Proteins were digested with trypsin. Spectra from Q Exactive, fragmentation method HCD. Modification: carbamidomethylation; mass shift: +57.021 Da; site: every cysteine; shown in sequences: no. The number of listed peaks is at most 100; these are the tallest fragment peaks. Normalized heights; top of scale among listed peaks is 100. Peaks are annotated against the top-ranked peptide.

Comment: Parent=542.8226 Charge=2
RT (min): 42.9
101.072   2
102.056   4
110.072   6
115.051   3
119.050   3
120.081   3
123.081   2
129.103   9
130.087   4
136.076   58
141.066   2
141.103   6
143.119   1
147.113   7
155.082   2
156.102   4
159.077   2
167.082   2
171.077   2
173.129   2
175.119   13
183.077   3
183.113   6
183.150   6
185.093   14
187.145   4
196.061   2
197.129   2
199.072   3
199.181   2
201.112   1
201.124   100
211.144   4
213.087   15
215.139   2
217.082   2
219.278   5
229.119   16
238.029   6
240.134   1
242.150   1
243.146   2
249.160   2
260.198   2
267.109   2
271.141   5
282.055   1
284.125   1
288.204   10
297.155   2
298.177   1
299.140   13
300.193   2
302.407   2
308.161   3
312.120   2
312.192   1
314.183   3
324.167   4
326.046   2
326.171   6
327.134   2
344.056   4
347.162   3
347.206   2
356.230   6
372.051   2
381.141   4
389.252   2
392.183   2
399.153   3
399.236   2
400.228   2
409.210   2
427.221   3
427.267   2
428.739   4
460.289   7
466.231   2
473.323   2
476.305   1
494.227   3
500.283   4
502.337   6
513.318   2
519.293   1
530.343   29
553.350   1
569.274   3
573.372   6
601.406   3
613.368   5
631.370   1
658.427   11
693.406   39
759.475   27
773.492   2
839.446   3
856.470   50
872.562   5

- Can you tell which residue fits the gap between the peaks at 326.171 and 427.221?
  A residue mass of 101.048, that of threonine (T), matches the observed gap of 101.050.

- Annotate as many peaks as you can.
  147.113 -> y1; 260.198 -> y2; 502.337 -> y3; 601.406 -> y4; 658.427 -> y5; 759.475 -> y6; 872.562 -> y7; 213.087 -> b2; 326.171 -> b3; 427.221 -> b4; 129.103 -> y1-H2O; 130.087 -> y1-NH3; 476.305 -> y8-H2O++; 308.161 -> b3-H2O; 409.210 -> b4-H2O; 466.231 -> b5-H2O; 185.093 -> a2; 298.177 -> a3

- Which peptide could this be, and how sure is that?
  DPITGVK(gg)LK
P(correct): 99%

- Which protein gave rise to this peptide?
  Kelch repeat and BTB domain-containing protein 6 (KBTBD6, Q86V97), residues 444 to 452; it is shared, with other genes numbering 1.

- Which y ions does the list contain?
  y1, y2, y3, y4, y5, y6 and y7.

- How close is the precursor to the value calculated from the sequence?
  m/z (calc) = 542.8217; error = +1.7 ppm.